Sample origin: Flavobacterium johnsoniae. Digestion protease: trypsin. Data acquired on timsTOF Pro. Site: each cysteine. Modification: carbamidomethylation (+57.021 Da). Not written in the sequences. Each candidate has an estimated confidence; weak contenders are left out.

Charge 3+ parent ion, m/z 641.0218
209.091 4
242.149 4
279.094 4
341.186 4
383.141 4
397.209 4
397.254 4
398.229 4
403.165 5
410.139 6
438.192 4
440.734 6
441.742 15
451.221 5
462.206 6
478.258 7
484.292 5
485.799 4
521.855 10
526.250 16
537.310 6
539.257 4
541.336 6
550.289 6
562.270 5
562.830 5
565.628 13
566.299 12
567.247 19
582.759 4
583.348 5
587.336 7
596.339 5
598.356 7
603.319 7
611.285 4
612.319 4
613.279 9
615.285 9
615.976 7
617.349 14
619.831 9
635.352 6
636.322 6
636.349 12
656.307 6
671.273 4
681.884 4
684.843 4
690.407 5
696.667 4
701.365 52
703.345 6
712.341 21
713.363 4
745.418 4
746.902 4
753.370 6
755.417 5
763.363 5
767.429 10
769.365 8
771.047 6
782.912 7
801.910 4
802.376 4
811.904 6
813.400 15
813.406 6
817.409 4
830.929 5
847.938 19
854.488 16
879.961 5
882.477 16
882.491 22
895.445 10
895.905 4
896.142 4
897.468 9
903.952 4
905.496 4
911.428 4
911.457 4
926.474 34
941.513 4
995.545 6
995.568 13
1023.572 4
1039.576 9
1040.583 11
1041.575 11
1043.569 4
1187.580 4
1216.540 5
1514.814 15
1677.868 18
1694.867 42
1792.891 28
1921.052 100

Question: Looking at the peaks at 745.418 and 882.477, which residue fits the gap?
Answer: The interval measures 137.059 and matches histidine (H), residue mass 137.059.

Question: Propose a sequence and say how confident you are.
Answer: IINKFEHIITVSEYSK
Assignment confidence: 0.99

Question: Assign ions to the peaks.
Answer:
  397.209 y3
  441.742 b7++
  526.250 y4
  565.628 y14+++
  596.339 b10-H2O++
  603.319 y15+++
  613.279 y5
  635.352 parent-NH3+++
  712.341 y6
  745.418 b6
  813.400 y7
  847.938 y14++
  854.488 a7
  882.477 b7
  926.474 y8
  995.568 b8
  1039.576 y9
  1040.583 y9 13C
  1677.868 y14-NH3
  1694.867 y14